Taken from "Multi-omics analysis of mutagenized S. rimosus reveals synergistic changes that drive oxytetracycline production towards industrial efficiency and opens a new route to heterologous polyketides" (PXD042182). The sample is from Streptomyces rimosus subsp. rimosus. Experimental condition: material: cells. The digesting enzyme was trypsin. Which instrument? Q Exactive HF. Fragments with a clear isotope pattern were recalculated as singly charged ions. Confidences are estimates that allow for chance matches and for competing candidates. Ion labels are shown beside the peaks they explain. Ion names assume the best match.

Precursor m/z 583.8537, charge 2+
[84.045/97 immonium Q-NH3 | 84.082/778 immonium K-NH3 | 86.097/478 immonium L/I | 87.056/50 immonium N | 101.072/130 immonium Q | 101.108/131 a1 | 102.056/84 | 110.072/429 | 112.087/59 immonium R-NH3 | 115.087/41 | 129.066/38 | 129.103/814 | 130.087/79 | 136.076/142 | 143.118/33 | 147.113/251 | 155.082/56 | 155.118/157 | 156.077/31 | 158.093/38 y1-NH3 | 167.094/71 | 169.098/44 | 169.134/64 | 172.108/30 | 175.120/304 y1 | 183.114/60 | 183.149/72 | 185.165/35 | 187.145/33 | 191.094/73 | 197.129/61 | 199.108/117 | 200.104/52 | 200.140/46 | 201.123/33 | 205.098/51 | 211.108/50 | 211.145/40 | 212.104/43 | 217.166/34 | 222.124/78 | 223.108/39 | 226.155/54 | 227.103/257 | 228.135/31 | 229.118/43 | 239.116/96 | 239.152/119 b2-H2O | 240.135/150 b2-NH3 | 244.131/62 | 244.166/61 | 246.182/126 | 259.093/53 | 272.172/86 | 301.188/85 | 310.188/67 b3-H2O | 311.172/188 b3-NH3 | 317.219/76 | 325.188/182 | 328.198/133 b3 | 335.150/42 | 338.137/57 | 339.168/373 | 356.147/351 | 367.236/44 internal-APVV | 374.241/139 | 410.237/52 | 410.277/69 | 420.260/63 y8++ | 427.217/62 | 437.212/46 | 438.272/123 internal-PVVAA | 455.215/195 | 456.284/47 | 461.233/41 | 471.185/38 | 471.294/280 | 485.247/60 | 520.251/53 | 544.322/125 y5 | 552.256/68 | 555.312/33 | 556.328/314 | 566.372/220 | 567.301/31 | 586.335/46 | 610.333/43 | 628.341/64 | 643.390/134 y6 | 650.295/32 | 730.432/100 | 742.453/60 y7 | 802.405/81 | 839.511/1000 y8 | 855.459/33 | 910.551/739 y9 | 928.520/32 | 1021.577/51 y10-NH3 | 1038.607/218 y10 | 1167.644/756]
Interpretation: KQAPVVAANLR
Confidence: almost certain
Mods: none; Mass error: -0.3 ppm; Backbone bonds with an ion: 7 of 10; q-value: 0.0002; Source protein: Sulfide dehydrogenase (Flavocytochrome c) flavoprotein chain (fccB, A0ABY3Z4M0); Position in protein: 316-326; Species: Streptomyces rimosus; Precursor neutral mass: 1165.693 Da